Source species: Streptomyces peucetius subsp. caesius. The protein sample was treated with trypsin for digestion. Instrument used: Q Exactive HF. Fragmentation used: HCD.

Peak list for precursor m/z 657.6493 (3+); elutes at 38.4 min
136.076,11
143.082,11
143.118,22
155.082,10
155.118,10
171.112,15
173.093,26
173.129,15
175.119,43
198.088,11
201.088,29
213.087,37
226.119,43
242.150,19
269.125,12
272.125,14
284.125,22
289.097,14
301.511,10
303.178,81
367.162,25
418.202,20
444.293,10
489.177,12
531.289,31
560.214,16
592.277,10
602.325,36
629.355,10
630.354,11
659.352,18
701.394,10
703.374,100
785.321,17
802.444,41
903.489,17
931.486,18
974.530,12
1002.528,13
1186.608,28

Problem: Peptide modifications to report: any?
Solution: Yes, this peptide has carbamidomethylation on C5.

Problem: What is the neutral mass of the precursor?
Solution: Evaluating 3 × (m/z − 1.00728) gives 1969.926 Da.

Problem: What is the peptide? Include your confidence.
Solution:
#1 AEAGC[+57.0215]APQPDATVTALDGAR, 0.99

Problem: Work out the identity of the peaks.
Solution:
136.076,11 unassigned
143.082,11 unassigned
143.118,22 unassigned
155.082,10 unassigned
155.118,10 unassigned
171.112,15 unassigned
173.093,26 a2
173.129,15 unassigned
175.119,43 y1
198.088,11 unassigned
201.088,29 b2
213.087,37 internal PD
226.119,43 internal PQ
242.150,19 unassigned
269.125,12 unassigned
272.125,14 b3
284.125,22 internal PDA
289.097,14 internal AGC[+57.0215]
301.511,10 unassigned
303.178,81 y3
367.162,25 unassigned
418.202,20 y4
444.293,10 unassigned
489.177,12 b5
531.289,31 y5
560.214,16 b6
592.277,10 unassigned
602.325,36 y6
629.355,10 unassigned
630.354,11 unassigned
659.352,18 unassigned
701.394,10 unassigned
703.374,100 y7
785.321,17 b8
802.444,41 y8
903.489,17 y9
931.486,18 unassigned
974.530,12 y10
1002.528,13 unassigned
1186.608,28 y12

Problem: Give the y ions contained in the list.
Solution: y1, y3, y4, y5, y6, y7, y8, y9, y10 and y12.

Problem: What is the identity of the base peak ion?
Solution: m/z 703.374: y7, the last 7 residues (TALDGAR), charge 1+.

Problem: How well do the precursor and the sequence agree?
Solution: With a calculated m/z of 657.6461, the error comes to +4.9 ppm.

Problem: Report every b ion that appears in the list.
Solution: b2, b3, b5, b6 and b8.